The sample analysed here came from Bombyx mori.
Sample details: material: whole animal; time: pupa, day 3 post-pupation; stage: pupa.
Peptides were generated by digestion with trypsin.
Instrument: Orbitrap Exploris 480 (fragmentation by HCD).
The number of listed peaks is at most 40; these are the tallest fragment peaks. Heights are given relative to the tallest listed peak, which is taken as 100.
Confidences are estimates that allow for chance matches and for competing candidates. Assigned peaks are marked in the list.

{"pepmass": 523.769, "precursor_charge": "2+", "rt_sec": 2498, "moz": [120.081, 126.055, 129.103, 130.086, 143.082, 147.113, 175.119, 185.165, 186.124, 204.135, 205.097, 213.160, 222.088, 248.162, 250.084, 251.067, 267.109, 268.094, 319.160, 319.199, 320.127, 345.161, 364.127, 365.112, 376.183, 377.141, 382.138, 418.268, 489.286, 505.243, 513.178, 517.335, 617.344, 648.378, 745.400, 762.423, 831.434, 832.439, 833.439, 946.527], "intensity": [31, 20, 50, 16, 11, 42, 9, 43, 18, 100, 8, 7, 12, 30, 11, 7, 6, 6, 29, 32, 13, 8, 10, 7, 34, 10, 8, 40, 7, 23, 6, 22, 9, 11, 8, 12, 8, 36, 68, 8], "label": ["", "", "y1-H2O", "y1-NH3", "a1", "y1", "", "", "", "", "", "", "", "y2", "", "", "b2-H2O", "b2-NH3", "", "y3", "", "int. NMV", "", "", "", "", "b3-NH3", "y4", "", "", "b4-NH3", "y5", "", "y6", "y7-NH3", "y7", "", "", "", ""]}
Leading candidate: [+42.0106]-QNNMVVATK, 0.65 / none of these, 0.35
Measured neutral mass: 1045.523 Da